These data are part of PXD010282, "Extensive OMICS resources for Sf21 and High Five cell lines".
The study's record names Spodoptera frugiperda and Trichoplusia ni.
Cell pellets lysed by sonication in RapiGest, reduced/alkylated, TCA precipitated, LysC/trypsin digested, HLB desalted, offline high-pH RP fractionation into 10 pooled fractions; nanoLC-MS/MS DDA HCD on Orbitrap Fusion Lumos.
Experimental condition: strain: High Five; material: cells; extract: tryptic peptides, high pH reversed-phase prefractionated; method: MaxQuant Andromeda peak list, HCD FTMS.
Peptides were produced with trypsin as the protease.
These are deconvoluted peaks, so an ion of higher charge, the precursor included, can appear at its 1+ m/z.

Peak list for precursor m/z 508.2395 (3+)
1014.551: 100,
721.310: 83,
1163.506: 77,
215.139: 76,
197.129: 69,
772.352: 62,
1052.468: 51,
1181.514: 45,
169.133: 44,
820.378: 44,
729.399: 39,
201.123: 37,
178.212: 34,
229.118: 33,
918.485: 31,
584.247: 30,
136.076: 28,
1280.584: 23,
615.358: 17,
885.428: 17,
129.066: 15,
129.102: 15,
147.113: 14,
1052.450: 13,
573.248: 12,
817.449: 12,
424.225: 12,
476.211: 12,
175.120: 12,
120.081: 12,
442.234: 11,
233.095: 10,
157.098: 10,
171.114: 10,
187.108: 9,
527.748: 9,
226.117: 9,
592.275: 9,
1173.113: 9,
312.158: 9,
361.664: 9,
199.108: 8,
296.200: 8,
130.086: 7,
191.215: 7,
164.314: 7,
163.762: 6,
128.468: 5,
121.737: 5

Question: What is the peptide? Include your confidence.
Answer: EIVETMVHC[Carbamidomethyl]YNK
Estimated confidence: secure, 99%
Alternative assignments: n/a

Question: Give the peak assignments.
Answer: 129.102 is y1-18 | 130.086 is y1-17 | 136.076 is Imm-Y | 147.113 is y1 | 201.123 is internal-VE-28 | 215.139 is a2 | 229.118 is internal-VE | 233.095 is internal-TM | 424.225 is y3 | 476.211 is y7^2 | 584.247 is y4 | 721.310 is y5 | 820.378 is y6 | 1052.468 is y8 | 1163.506 is y9-18 | 1181.514 is y9 | 1280.584 is y10

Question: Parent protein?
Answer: Protein argonaute-1 (LOC118278456, A0A0K0K6W5, Spodoptera frugiperda), residues 122 to 133 (other genes whose proteins hold it: 1).